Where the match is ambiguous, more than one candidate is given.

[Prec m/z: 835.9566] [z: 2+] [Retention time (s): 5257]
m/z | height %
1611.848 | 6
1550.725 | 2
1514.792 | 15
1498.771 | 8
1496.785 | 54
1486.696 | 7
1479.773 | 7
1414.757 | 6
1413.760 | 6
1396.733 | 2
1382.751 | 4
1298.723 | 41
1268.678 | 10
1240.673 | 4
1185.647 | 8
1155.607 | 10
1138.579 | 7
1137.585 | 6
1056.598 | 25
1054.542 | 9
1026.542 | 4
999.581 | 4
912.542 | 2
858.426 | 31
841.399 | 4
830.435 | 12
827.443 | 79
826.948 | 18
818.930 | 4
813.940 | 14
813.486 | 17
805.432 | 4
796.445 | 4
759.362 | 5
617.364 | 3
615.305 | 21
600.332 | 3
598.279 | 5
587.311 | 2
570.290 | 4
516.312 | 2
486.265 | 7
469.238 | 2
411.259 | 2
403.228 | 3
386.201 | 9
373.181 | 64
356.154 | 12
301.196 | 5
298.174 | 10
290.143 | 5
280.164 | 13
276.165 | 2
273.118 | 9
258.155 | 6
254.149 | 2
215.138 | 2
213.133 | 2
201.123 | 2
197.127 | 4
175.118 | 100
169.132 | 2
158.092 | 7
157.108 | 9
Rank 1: RTDLEGSVPVTIIDR - 99%
Mods: none
Chemical formula: C71H123N21O25
Calculated mass: 1669.8999 Da
Error: -0.7 ppm
Cleavages seen: 13 of 14
Labelled peaks:
y1	175.118
precursor-17(2+)	827.443
b3	373.181
b14	1496.785
y12	1298.723
b8	858.426
y10	1056.598
b5	615.305
precursor-18(2+)	826.948
y7	813.486
y14	1514.792
internal-PVT-18	280.164
b3-17	356.154
a8	830.435
b12	1268.678
b11	1155.607
internal-PVT	298.174
y1-18	157.108
y2-17	273.118
b10	1054.542
y3-17	386.201
y11	1185.647
b4	486.265
y1-17	158.092
b14-17	1479.773
b11-17	1138.579
b11-18	1137.585
b2	258.155
y13 13C	1414.757
y13	1413.760
b5-17	598.279
b7	759.362
y2	290.143
internal-VP	197.127
y7-17	796.445
b8-17	841.399
y9	999.581
y5-17	600.332
y3	403.228
y5	617.364
internal-VT	201.123
internal-TI	215.138
y4	516.312
b4-17	469.238
a5	587.311
y8	912.542
internal-VP-28	169.132
internal-PVTI	411.259
y13-17	1396.733

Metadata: Proteins were digested with trypsin. Spectra from Q Exactive, fragmentation method HCD.